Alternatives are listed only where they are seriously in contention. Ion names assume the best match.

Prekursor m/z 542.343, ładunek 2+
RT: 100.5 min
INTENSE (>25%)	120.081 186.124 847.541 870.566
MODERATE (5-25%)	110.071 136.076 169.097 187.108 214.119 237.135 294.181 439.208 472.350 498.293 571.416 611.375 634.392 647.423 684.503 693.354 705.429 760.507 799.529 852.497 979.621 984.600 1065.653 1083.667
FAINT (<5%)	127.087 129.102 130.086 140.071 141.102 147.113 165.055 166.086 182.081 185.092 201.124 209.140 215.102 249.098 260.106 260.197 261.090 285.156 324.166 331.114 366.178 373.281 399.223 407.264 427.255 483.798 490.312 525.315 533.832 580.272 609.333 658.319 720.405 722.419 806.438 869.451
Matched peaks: y1-H2O = 129.102, y1-NH3 = 130.086, y1 = 147.113, a2 = 186.124, b2 = 214.119, y2 = 260.197, b3 = 285.156, y3 = 373.281, VADL internal = 399.223, DLVV internal = 427.255, y4 = 472.350, precursor-NH3 2+ = 533.832, y5 = 571.416, y6 = 684.503, y7 = 799.529, y8 = 870.566
Peptide: NVADLVVILK (confidence 0.99)
Modifications: none
Chemical formula: C50H90N12O14
Theoretical neutral mass: 1082.6699 Da
Backbone bonds with an ion: 8 of 9
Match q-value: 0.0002
Protein match: Interleukin enhancer-binding factor 2 (ILF2, Q12905)
Position in protein: 118-127
Neutral mass: 1082.671 Da
Another precursor seems to contribute: ETFANIIFK/2 at m/z 541.80, with y2 = 294.181, y3 = 407.264, y5 = 634.392, y6 = 705.429, y7 = 852.497

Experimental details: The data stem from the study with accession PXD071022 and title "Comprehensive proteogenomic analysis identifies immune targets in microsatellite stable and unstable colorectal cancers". The biological source of the sample is Homo sapiens. The sample: material: primary tumor tissue (colon); clinical group: colorectal adenocarcinoma; extract: HLA class I peptides (W6/32 immunoprecipitation). The peptides went into the measurement without being digested by a protease. Spectra were acquired on Orbitrap Ascend.